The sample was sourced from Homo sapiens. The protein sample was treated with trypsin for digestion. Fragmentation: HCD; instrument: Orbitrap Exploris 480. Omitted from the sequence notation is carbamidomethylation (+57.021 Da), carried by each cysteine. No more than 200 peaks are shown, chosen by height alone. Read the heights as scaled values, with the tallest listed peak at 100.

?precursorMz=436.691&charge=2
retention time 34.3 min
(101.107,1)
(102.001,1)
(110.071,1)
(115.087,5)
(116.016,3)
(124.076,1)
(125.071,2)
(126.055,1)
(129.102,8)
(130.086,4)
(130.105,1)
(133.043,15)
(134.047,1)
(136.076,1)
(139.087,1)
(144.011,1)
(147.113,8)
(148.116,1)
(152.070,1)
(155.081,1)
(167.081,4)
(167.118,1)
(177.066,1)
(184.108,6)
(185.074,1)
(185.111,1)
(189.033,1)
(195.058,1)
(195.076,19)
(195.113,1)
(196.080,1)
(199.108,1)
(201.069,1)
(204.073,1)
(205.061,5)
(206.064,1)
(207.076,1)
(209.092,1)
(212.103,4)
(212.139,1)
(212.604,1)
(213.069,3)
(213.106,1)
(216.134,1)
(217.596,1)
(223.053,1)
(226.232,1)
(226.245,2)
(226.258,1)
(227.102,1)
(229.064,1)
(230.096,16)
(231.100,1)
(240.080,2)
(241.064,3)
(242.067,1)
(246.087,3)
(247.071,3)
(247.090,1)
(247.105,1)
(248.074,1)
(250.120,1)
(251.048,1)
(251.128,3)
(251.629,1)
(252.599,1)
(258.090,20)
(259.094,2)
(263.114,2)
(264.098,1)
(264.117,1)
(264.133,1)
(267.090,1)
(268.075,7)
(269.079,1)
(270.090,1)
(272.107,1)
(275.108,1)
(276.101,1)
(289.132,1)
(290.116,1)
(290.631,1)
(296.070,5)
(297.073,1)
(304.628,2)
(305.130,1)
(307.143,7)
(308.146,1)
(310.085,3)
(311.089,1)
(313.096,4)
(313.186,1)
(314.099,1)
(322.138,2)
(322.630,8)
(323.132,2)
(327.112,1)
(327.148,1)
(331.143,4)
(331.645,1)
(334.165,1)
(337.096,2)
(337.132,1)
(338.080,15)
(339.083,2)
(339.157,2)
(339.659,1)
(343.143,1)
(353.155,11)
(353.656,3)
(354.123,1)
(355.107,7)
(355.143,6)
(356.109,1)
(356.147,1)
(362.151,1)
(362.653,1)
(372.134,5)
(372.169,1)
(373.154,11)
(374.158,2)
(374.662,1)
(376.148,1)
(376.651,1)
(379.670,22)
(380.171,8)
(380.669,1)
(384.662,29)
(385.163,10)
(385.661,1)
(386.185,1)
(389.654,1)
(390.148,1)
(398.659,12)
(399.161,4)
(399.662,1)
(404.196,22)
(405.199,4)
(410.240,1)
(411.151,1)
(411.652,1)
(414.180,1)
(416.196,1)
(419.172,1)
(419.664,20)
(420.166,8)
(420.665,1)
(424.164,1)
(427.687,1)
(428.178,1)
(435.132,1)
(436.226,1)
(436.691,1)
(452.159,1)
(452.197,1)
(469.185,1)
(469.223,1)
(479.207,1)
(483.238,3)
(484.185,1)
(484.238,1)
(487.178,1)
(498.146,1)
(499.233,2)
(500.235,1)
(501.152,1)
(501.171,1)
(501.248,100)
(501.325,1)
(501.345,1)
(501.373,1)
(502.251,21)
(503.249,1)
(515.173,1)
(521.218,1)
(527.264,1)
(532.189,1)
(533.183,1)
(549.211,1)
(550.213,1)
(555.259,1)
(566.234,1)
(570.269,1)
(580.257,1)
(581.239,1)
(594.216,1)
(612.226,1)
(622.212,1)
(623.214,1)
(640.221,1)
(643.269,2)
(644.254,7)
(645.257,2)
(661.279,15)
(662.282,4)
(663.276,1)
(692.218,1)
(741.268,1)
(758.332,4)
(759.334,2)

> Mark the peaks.
- 101.107: immonium K
- 129.102: y1-H2O
- 130.086: y1-NH3
- 130.105: y1-H2O M+1
- 133.043: immonium C(cam)
- 134.047: immonium C(cam) M+1
- 147.113: y1
- 148.116: y1 M+1
- 167.118: int. PP-CO
- 184.108: a2
- 185.111: a2 M+1
- 195.076: b2-NH3
- 195.113: int. PP
- 196.080: b2-NH3 M+1
- 212.103: b2
- 230.096: int. PC-CO
- 231.100: int. PC-CO M+1
- 251.128: y4(2+)
- 251.629: y4(2+) M+1
- 258.090: int. PC
- 259.094: int. PC M+1
- 289.132: y2-H2O
- 290.116: y2-NH3
- 307.143: y2
- 308.146: y2 M+1
- 322.630: y5-NH3(2+)
- 323.132: y5-NH3(2+) M+1
- 331.143: y5(2+)
- 331.645: y5(2+) M+1
- 354.123: b3-H2O
- 355.107: b3-NH3
- 355.143: int. PCP
- 356.109: b3-NH3 M+1
- 356.147: int. PCP M+1
- 372.134: b3
- 379.670: y6(2+)
- 380.171: y6(2+) M+1
- 380.669: y6(2+) M+2
- 386.185: y3-H2O
- 404.196: y3
- 405.199: y3 M+1
- 427.687: p-H2O(2+)
- 428.178: p-NH3(2+)
- 436.691: p(2+)
- 452.159: b4-NH3
- 452.197: int. PCPP
- 469.185: b4
- 483.238: y4-H2O
- 484.238: y4-H2O M+1
- 501.248: y4
- 515.173: int. CPPC
- 549.211: b5-NH3
- 550.213: b5-NH3 M+1
- 566.234: b5
- 612.226: int. PCPPC
- 644.254: y5-NH3
- 645.257: y5-NH3 M+1
- 661.279: y5
- 662.282: y5 M+1
- 758.332: y6
- 759.334: y6 M+1

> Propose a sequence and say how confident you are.
  NPCPPCK (0.99)

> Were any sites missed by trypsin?
The peptide contains none.

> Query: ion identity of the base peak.
Ion: y4. m/z: 501.248. Corresponds to the last 4 residues (PPCK), charge 1+.